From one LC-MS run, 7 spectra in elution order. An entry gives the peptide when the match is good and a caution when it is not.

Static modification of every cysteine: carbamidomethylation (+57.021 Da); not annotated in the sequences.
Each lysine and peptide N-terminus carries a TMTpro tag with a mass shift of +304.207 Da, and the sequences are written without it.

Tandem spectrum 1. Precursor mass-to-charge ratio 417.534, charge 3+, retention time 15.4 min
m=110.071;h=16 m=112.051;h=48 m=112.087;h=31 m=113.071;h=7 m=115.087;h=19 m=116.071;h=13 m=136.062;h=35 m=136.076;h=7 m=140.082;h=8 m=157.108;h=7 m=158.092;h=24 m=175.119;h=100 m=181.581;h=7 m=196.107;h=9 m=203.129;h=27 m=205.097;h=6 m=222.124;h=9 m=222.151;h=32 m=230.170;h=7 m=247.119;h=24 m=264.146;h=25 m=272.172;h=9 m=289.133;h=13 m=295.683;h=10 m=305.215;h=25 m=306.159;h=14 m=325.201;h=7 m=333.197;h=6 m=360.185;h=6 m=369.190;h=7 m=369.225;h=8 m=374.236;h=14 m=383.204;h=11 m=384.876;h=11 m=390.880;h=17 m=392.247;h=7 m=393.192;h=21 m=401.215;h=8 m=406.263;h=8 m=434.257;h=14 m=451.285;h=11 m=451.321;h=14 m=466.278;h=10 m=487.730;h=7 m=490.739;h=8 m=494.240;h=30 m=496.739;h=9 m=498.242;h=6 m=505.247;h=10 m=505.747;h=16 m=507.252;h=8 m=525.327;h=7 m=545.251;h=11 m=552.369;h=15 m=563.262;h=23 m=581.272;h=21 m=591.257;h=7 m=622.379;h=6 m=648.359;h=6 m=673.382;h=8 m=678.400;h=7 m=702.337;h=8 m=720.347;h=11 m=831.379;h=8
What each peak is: y(1) +R at 175.119 | y(2) +M at 306.159 | y(3) +S at 393.192 | y(4) +T at 494.240 | b(1) +E at 434.257 | b(2)^2 +R at 295.683 | y(1)-18 at 157.108 | y(1)-17 at 158.092 | y(2)-17 at 289.133 | y(5)-98 at 563.262 | y(6)-98^2 at 360.185 | a(1) at 406.263 | precursor-98^3 at 384.876 | R-17 immonium at 112.087 | tag ion at 305.215
Best candidate: ERS[+79.9663]TSMR - fairly high
Elemental formula: C40[13C]7H85N14[15N]2O19PS
Monoisotopic mass: 1249.5811 Da
Share of listed intensity explained: 36%
Backbone bonds with an ion: 6 of 6

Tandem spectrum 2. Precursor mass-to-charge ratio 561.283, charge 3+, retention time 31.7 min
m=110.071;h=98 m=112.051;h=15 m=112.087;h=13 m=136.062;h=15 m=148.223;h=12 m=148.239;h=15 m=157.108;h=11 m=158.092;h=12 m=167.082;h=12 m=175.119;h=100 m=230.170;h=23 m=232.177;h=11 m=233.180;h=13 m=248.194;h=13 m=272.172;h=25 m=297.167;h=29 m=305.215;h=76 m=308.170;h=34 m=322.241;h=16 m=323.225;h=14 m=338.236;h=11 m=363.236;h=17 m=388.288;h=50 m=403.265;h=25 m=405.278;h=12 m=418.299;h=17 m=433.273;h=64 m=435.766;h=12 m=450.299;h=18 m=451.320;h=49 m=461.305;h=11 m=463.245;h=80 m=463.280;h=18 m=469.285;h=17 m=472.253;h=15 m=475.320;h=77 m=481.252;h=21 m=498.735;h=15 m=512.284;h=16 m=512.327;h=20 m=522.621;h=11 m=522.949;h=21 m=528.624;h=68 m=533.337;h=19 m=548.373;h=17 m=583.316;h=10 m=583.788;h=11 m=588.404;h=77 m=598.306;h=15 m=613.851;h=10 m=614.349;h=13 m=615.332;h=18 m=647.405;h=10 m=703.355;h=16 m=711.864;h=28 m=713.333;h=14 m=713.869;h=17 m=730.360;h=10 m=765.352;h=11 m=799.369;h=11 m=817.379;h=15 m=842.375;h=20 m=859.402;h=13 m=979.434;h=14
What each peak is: y(1) +R at 175.119 | b(1) +L at 418.299 | b(2) +G at 475.320 | b(3) +I at 588.404 | b(4)^2 +H at 363.236 | y(1)-18 at 157.108 | y(1)-17 at 158.092 | y(5)-98 at 615.332 | y(5)-98^2 at 308.170 | y(6)-98 at 730.360 | y(7)-98 at 859.402 | y(8)-98^2 at 498.735 | y(10)-98^2 at 583.788 | precursor-98^3 at 528.624 | H immonium at 110.071 | R-17 immonium at 112.087 | tag ion at 305.215
Best candidate: LGIHEDS[+79.9663]TNRR - low; alternatively LGIHEDST[+79.9663]NRR - low
The site of the modification is ambiguous.

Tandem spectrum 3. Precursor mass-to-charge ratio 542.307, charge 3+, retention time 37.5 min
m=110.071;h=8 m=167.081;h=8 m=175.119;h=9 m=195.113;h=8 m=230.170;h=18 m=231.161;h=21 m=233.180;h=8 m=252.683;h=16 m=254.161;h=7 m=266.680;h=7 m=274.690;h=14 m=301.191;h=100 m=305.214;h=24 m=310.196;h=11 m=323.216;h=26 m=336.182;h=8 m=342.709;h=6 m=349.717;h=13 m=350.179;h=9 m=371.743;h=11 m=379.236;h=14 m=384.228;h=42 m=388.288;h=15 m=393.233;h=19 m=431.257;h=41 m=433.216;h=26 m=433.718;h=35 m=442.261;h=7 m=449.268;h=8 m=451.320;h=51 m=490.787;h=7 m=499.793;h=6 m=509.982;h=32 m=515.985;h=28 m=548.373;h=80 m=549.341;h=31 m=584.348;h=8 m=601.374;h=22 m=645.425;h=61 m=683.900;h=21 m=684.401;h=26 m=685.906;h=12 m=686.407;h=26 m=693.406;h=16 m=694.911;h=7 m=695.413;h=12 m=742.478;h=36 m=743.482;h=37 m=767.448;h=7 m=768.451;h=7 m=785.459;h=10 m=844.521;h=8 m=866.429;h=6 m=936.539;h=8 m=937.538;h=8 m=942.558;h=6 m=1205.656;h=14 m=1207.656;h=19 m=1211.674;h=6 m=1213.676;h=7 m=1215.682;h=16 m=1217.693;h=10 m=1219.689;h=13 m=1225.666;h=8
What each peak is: y(1) +K at 451.320 | y(2) +P at 548.373 | y(2)^2 at 274.690 | y(3) +P at 645.425 | y(3)^2 at 323.216 | y(4) +P at 742.478 | y(4)^2 at 371.743 | b(1)^2 +R at 231.161 | b(2)^2 +A at 266.680 | b(3)^2 +S[+79.9663] at 350.179 | b(3)-98 at 601.374 | b(3)-98^2 at 301.191 | b(4)-98^2 at 349.717 | b(5)-98 at 785.459 | b(5)-98^2 at 393.233 | b(5)-18^2 at 433.216 | PP internal at 195.113 | tag ion at 305.214
Best candidate: RAS[+79.9663]PSPPPK - high
Elemental formula: C57[13C]14H120N15[15N]4O21P
Monoisotopic mass: 1623.8995 Da
Share of listed intensity explained: 44%
Backbone bonds with an ion: 7 of 8

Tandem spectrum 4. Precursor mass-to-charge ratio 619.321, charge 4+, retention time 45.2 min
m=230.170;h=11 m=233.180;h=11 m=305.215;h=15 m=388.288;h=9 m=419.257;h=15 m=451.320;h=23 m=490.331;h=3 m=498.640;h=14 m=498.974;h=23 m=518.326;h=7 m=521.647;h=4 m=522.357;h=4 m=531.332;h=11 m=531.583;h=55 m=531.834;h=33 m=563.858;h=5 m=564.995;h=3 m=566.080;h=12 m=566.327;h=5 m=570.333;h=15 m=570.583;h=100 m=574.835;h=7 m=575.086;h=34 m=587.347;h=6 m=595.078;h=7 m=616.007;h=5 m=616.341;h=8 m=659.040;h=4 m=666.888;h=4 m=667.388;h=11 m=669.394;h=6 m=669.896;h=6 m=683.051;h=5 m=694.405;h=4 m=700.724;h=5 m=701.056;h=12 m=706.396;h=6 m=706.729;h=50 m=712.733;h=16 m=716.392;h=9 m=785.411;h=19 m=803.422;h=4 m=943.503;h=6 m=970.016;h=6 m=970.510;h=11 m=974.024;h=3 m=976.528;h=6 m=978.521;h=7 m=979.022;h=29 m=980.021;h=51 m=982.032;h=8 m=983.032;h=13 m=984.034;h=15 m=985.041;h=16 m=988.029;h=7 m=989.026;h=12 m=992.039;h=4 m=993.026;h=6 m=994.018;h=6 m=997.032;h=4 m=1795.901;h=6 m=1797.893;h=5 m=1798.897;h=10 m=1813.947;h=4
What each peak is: y(1) +K at 451.320 | y(3) +NE at 694.405 | y(4)^2 +K at 563.858 | y(7)^3 +PNR at 498.640 | b(1) +N at 419.257 | b(2) +V at 518.326 | b(3)-98 at 587.347 | b(4)-98 at 716.392 | a(2) at 490.331 | tag ion at 305.215 | y(7)^3 13C at 498.974
Best candidate: NVS[+79.9663]ES[+79.9663]PNRKNEK - fairly high
Elemental formula: C80[13C]21H173N23[15N]6O37P2
Monoisotopic mass: 2473.2549 Da
Share of listed intensity explained: 15%
Backbone bonds with an ion: 6 of 11

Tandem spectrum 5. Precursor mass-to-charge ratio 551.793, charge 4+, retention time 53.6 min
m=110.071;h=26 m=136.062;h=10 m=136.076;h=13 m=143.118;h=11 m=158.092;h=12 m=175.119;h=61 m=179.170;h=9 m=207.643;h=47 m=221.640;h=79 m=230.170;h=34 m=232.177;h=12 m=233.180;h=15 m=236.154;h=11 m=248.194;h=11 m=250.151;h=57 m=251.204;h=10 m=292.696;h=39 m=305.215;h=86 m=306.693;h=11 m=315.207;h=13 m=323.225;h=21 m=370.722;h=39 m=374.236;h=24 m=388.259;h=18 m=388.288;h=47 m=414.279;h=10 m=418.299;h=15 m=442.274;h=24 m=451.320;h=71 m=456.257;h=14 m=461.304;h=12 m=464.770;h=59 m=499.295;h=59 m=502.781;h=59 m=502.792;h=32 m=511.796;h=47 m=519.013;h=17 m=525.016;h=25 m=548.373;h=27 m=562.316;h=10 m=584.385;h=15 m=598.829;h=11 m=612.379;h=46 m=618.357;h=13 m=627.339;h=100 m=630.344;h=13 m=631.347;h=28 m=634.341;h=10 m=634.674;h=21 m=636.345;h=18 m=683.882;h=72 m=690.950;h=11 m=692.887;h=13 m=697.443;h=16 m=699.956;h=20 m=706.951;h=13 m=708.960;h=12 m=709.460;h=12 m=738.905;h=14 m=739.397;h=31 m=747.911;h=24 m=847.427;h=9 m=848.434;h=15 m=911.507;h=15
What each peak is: y(1) +R at 175.119 | y(6) at 618.357 | y(9)^2 +PGR at 464.770 | b(1) +H at 442.274 | b(1)^2 at 221.640 | b(2) +G at 499.295 | b(2)^2 at 250.151 | b(3) +L at 612.379 | b(3)^2 at 306.693 | b(4)^2 +Q at 370.722 | y(1)-17 at 158.092 | y(9)-17 at 911.507 | y(9)-17^2 at 456.257 | y(12)-98^2 at 598.829 | y(13)-98^2 at 627.339 | y(14)-98^2 at 683.882 | y(15)-98^2 at 747.911 | a(1) at 414.279 | a(3) at 584.385 | H immonium at 110.071 | tag ion at 305.215
Best candidate: HGLQLGAQS[+79.9663]PGRGTTLAR - fairly high
Elemental formula: C84[13C]7H156N29[15N]2O30P
Monoisotopic mass: 2203.1548 Da
Share of listed intensity explained: 48%
Backbone bonds with an ion: 7 of 17

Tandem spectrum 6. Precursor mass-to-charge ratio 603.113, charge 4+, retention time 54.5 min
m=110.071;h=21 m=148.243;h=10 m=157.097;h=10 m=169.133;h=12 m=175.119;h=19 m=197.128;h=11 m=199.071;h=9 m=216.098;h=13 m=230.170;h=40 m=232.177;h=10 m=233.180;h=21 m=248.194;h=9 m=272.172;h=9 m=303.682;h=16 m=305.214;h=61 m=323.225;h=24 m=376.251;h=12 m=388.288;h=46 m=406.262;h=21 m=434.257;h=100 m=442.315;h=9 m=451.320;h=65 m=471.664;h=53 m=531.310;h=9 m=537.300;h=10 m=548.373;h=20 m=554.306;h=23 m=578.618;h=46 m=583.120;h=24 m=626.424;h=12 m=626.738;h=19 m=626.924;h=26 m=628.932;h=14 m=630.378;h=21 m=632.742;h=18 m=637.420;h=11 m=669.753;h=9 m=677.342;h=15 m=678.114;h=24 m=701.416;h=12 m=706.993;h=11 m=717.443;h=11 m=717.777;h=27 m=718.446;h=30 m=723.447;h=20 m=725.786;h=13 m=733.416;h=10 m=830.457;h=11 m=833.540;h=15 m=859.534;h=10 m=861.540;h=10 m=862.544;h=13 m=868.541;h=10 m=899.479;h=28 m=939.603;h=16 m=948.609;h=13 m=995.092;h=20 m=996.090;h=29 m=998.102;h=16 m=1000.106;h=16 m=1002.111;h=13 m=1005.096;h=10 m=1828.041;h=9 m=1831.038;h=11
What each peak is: y(1) +K at 451.320 | y(2)^2 +K at 442.315 | y(4)^2 +PK at 706.993 | y(4)^3 at 471.664 | b(1) +E at 434.257 | b(2) +P at 531.310 | b(3) +V at 630.378 | b(4) +A at 701.416 | b(5) +E at 830.457 | y(9)-98^2 at 939.603 | b(6)-98 at 899.479 | a(1) at 406.262 | precursor-98^4 at 578.618 | tag ion at 305.214
Best candidate: EPVAES[+79.9663]PKKK - high
Elemental formula: C81[13C]28H186N17[15N]8O31P
Monoisotopic mass: 2408.4186 Da
Share of listed intensity explained: 36%
Backbone bonds with an ion: 8 of 9

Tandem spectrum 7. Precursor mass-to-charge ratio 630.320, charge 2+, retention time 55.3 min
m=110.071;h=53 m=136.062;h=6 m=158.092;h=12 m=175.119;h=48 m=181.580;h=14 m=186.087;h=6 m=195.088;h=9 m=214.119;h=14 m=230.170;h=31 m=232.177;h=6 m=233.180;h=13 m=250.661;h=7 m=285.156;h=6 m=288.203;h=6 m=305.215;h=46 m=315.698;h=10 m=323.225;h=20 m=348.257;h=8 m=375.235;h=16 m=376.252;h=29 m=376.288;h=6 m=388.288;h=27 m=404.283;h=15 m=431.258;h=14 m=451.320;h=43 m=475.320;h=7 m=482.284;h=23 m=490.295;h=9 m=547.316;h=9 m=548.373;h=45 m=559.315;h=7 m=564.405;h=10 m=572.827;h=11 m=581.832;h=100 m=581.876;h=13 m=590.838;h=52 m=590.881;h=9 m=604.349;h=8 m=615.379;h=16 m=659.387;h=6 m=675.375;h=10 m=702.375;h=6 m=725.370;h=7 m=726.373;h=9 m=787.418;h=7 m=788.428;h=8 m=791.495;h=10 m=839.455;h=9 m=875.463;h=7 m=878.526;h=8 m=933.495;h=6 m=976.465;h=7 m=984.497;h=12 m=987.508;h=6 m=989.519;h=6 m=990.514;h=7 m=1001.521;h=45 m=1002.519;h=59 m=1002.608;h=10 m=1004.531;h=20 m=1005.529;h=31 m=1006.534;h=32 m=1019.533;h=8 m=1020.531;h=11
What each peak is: y(1) +R at 175.119 | y(2) +L at 288.203 | y(3) +S at 375.235 | b(1) +A at 376.252 | b(3) +GG at 490.295 | y(1)-17 at 158.092 | b(4)-98 at 559.315 | a(1) at 348.257 | tag ion at 305.215
Best candidate: AGGS[+79.9663]VESLR - fairly high
Elemental formula: C43[13C]7H88N13[15N]2O20P
Monoisotopic mass: 1258.6243 Da
Share of listed intensity explained: 16%
Backbone bonds with an ion: 5 of 8

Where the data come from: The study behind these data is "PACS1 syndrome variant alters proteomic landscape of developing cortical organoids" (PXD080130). The sample was sourced from Homo sapiens. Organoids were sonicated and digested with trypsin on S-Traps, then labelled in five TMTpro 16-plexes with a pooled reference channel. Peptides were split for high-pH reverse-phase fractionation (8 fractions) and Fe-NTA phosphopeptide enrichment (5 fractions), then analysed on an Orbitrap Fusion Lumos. Sample conditions: material: cortical organoids. Protease for the digest: trypsin. MS2 spectra: HCD, acquired on Orbitrap Fusion Lumos.